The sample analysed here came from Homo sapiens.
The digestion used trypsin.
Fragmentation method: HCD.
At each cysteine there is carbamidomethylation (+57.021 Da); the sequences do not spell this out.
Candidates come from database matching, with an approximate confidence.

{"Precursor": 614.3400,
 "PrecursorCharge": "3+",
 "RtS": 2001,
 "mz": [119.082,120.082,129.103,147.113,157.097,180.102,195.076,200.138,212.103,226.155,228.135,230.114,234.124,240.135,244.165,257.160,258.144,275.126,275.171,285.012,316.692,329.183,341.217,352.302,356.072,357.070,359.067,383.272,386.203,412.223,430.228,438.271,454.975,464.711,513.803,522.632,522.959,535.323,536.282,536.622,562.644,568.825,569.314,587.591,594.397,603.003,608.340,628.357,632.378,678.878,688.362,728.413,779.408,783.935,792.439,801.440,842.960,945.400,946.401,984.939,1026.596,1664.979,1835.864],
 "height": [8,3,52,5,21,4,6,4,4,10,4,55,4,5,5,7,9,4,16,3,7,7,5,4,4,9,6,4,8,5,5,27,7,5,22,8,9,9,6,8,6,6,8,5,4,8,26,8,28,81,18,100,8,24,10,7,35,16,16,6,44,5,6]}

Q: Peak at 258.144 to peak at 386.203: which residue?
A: Here the gap is 128.059, a match for glutamine (Q) with its residue mass of 128.059.

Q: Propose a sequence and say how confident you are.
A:
* GVTQVTTQPKLGEVQQK (99%)

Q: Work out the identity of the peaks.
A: 129.103 [a(2)], 147.113 [y(1)], 157.097 [b(2)], 200.138 [int(QV-CO)], 212.103 [int(TQ-H2O)], 226.155 [int(PK)], 228.135 [int(QV)], 230.114 [int(TQ)], 240.135 [b(3)-H2O], 257.160 [y(2)-H2O], 258.144 [b(3)], 275.171 [y(2)], 329.183 [int(VTQ)], 386.203 [b(4)], 430.228 [int(TQVT)], 513.803 [y(9)^2], 568.825 [b(11)-NH3^2], 569.314 [y(10)-NH3^2], 608.340 [parent-H2O^3], 628.357 [y(11)^2], 678.878 [y(12)^2], 688.362 [y(6)], 728.413 [y(13)^2], 783.935 [b(15)^2], 792.439 [y(14)^2], 801.440 [y(7)], 842.960 [y(15)^2], 1026.596 [y(9)]

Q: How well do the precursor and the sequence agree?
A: The calculated m/z comes out at 614.3424, for an error of -3.9 ppm.

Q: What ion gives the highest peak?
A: The ion y(13)^2 gives the peak at m/z 728.413; it corresponds to the last 13 residues (VTTQPKLGEVQQK), charge 2+.